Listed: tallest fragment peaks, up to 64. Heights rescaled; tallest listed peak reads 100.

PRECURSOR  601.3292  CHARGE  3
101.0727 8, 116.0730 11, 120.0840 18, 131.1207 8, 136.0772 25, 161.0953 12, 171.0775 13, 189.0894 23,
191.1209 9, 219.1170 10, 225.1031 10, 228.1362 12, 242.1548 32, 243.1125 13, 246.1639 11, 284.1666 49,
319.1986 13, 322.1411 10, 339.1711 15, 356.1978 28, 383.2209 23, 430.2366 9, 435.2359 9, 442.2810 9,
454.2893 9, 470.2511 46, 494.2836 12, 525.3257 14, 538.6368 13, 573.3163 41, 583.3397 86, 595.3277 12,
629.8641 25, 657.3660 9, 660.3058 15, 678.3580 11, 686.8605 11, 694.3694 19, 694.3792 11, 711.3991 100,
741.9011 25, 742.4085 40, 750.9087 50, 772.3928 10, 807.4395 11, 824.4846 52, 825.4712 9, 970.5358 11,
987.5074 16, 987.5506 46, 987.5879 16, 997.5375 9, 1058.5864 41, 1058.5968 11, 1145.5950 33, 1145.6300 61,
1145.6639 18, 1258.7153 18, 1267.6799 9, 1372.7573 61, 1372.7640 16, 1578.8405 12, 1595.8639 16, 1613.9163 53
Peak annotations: 246.16 is y2, 383.22 is y3, 470.25 is y4, 583.34 is y5, 711.40 is y6, 356.20 is y6++, 824.48 is y7, 987.55 is y8, 494.28 is y8++, 1058.59 is y9, 1145.63 is y10, 573.32 is y10++, 1258.72 is y11, 629.86 is y11++, 1372.76 is y12, 750.91 is y13++, 1613.92 is y14, 807.44 is y14++, 538.64 is y14+++, 189.09 is b2, 430.24 is b4, 657.37 is b6, 694.37 is y6-NH3, 970.54 is y8-NH3, 678.36 is y12-NH3++, 741.90 is y13-H2O++, 742.41 is y13-NH3++, 1595.86 is y14-H2O, 171.08 is b2-H2O, 284.17 is b3-H2O, 161.10 is a2, 595.33 is precursor-H2O+++, 225.10 is int SH, 228.14 is int NL, 242.15 is int LQ, 243.11 is int QN, 322.14 is int SAY, 101.07 is immonium Q, 136.08 is immonium Y
Interpretation: STLQNLSAYLQLSHAR - near certain
Intensity explained: 78%
Bonds covered: 13 of 15
From protein: EF-hand domain-containing protein (CHLRE_01g016300v5, A0A2K3E5V6)
Taxon: Chlamydomonas reinhardtii
Precursor neutral mass: 1800.966 Da

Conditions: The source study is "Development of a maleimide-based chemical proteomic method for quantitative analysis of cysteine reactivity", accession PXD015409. Species: Chlamydomonas reinhardtii. The sample: strain: CC-2895 6145c mt-; genotype: wild type; material: cells; medium: Tris-acetate-phosphate (TAP); time: mid-log phase; treatment: N-propargylmaleimide labelling. The protein sample was treated with trypsin for digestion. Instrument of acquisition: TripleTOF 5600.